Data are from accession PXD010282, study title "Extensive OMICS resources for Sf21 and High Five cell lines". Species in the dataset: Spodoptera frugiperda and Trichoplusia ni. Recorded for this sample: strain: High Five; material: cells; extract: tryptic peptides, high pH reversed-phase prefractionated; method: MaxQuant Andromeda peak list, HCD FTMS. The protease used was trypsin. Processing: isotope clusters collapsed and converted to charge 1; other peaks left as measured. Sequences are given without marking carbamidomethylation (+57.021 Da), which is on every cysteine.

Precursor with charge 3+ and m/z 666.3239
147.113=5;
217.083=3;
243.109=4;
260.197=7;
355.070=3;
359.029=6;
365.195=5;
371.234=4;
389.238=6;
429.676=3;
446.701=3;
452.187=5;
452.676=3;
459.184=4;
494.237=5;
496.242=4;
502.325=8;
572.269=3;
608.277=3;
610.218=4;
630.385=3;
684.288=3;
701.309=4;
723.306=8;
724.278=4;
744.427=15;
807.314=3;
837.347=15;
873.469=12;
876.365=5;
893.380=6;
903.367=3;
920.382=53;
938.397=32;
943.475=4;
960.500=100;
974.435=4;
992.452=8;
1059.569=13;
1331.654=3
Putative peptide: INHENDNTVSENQLELK 99%
Chemical formula: C82H133N25O33; Precursor error: +0.1 ppm; Intensity explained: 79%; Cleavages seen: 14 of 16; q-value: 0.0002; From protein: m7GpppX diphosphatase (LOC113505511, A0A7E5WTA2); Protein positions: 20-36; Precursor neutral mass: 1995.950 Da; Order not shown by the fragments: I1-H3
Fragment ions:
y1	147.113
int. SE	217.083
int. NQ	243.109
y2	260.197
b3	365.195
y3	389.238
int. SENQ	459.184
b4	494.237
y4	502.325
b5	608.277
y5	630.385
b6	723.306
y6	744.427
b7	837.347
y7	873.469
b8-H2O	920.382
b8	938.397
y8-NH3	943.475
y8	960.500
y9	1059.569